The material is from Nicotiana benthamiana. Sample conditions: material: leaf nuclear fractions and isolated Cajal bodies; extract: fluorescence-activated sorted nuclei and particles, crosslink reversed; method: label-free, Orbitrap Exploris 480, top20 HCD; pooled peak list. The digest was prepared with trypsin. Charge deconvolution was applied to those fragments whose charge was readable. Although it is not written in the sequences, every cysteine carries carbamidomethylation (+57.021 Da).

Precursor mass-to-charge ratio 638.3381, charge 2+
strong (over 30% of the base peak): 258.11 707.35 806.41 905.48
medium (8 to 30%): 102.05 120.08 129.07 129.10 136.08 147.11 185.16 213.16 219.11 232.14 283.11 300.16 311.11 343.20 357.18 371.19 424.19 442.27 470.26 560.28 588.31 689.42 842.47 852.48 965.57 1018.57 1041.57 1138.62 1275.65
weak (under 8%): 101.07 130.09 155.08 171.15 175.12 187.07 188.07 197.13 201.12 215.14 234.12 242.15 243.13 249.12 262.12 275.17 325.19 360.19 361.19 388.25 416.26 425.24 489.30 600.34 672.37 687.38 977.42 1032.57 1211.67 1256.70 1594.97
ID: AGEIVVFNVDGR, probability 99%
Molecular formula: C56H90N16O18 | Calculated mass: 1274.6619 Da | Error: -0.2 ppm | Neutral mass: 1274.662 Da | Order not shown by the fragments: A1-G2, N8-D10
Marked peaks:
- y7+, 806.41
- y8+, 905.48
- y6+, 707.35
- b3+, 258.11
- b4+, 371.19
- y2+, 232.14
- y5+, 560.28
- b2+, 129.07
- a4+, 343.20
- imm F, 120.08
- y9+, 1018.57
- imm E, 102.05
- b5+, 470.26
- IV-CO internal, 185.16
- IV internal, 213.16
- GEI internal, 300.16
- a5+, 442.27
- y1+, 175.12
- a2+, 101.07
- EI internal, 243.13
- VFN internal, 361.19
- FN internal, 262.12
- GE internal, 187.07
- EI-CO internal, 215.14
- FN-CO internal, 234.12